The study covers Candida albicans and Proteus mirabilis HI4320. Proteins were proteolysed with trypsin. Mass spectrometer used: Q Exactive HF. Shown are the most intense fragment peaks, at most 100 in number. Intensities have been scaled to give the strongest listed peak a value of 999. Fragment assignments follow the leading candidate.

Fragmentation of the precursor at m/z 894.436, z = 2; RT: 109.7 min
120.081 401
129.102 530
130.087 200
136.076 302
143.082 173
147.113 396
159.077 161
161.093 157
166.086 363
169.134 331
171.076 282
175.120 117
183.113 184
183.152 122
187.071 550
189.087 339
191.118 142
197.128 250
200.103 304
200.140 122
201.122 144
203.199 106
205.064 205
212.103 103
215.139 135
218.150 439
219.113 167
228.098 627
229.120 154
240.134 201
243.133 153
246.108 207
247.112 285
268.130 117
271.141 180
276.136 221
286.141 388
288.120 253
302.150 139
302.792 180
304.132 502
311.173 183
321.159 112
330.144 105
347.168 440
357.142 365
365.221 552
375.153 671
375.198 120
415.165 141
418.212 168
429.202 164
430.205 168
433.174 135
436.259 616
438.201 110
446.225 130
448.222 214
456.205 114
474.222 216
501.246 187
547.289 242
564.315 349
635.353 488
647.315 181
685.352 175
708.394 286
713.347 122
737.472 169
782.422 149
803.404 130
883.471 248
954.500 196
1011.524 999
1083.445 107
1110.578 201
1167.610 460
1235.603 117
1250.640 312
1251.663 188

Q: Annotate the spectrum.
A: 147.113 = y1; 218.150 = y2; 365.221 = y3; 436.259 = y4; 564.315 = y5; 635.353 = y6; 782.422 = y7; 883.471 = y8; 954.500 = y9; 1011.524 = y10; 1110.578 = y11; 1167.610 = y12; 189.087 = b2; 246.108 = b3; 375.153 = b4; 474.222 = b5; 129.102 = y1-H2O; 130.087 = y1-NH3; 200.140 = y2-H2O; 201.122 = y2-NH3; 547.289 = y5-NH3; 171.076 = b2-H2O; 228.098 = b3-H2O; 357.142 = b4-H2O; 456.205 = b5-H2O; 713.347 = b8-CH4SO; 161.093 = a2; 446.225 = a5; 159.077 = TG internal; 187.071 = GE internal; 191.118 = FA-CO internal; 200.103 = AQ internal; 205.064 = M(ox)G internal; 219.113 = FA internal; 229.120 = EV internal; 247.112 = VM(ox) internal; 268.130 = GEV-H2O internal; 271.141 = AQA internal; 286.141 = GEV internal; 288.120 = TGE internal; 304.132 = VM(ox)G internal; 418.212 = FAQA internal; 433.174 = GEVM(ox) internal; 448.222 = TFAQ internal; 120.081 = imm. F

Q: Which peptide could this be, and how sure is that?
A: STGEVM(ox)GVGATFAQAFAK
Reliability: 0.99
Other contenders: n/a